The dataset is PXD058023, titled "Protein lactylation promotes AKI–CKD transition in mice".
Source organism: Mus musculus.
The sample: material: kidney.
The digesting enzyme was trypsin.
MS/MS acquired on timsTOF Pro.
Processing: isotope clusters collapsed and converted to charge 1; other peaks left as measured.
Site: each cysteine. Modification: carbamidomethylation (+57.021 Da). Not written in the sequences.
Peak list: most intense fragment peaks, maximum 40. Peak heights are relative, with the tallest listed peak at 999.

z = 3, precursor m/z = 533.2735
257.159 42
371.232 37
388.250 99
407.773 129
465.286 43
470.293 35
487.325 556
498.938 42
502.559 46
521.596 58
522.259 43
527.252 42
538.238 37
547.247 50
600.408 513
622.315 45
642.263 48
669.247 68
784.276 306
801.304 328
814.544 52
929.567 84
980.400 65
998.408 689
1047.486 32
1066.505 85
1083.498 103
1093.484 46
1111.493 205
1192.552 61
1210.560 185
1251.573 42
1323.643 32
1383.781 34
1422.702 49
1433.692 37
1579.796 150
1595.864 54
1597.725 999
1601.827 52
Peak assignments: y4 = 487.33, y5 +I = 600.41, y6 +K(+86.04) = 814.54, y6 2+ = 407.77, y7 +D = 929.57, y7 2+ = 465.29, b6 = 669.25, b7 +D = 784.28, b8 +K(+86.04) = 998.41, b9 +I = 1111.49, b10 +V = 1210.56, b11 +I = 1323.64, y2-H2O = 257.16, y3-NH3 = 371.23, y4-NH3 = 470.29, b8-H2O = 980.40, b9-H2O = 1093.48, b9-H2O 2+ = 547.25, b10-H2O = 1192.55, b12-H2O = 1433.69, a9 = 1083.50
Ranked matches:
1. DDHDSVDK(+86.04)IVIQK: 0.90
Modified residues: hydroxyisobutyrylation on K8
Calculated monoisotopic mass: 1596.7995 Da
Precursor mass error: -0.5 ppm
Intensity explained: 59%
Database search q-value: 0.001
Observed mass: 1596.799 Da